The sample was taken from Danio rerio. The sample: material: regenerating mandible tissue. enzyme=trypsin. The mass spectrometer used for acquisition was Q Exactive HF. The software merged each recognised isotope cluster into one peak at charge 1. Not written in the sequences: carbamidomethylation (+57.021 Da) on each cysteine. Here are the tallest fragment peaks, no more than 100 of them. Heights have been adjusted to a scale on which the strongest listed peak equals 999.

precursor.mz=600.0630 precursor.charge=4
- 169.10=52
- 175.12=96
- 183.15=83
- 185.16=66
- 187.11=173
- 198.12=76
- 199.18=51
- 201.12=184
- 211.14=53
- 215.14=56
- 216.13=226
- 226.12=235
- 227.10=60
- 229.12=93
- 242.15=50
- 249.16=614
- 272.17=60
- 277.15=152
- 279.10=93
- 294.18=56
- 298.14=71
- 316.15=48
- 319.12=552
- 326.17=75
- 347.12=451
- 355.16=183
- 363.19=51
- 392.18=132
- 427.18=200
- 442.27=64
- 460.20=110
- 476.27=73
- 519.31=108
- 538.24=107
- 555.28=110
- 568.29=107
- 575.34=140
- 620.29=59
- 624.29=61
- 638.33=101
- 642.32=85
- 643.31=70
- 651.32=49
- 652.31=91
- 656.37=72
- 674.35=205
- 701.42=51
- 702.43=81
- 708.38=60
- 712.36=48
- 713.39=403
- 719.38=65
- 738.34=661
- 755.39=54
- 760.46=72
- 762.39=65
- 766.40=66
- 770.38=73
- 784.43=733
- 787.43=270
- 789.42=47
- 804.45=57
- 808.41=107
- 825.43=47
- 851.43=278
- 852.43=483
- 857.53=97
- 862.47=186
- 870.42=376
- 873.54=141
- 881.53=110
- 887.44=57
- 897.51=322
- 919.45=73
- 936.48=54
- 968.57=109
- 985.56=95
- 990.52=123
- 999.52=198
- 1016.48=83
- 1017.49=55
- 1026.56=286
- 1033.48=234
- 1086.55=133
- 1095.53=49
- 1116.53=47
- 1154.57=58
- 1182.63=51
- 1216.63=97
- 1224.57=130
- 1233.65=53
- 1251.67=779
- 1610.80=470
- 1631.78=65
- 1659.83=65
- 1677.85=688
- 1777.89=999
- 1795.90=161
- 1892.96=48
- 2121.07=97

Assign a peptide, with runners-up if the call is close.
* IYDLSKPEAEPQEIAGHTSAIK (0.99)

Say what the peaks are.
201.12  y_4-NH3++
242.15  internal IAG
249.16  a_2+
277.15  b_2+
298.14  internal PEA
316.15  internal DLS
355.16  internal EPQ
392.18  b_3+
427.18  internal PEAE
519.31  y_5+
656.37  y_6+
713.39  y_7+
784.43  y_8+
897.51  y_9+
999.52  b_9-H2O+
1026.56  y_10+
1233.65  y_12-H2O+
1251.67  y_12+
1659.83  y_16-H2O+
1677.85  y_16+
1892.96  y_18+
2121.07  y_20+

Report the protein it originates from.
Serine-threonine kinase receptor-associated protein (strap, Q7ZW92), residues 126 to 147.

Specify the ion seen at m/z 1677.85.
You are looking at y_16+ at m/z 1677.85, which corresponds to the last 16 residues (PEAEPQEIAGHTSAIK), charge 1+.

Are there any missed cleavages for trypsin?
Missed sites: 0.

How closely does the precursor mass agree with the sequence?
Theory gives m/z 600.0629; the error is then +0.2 ppm.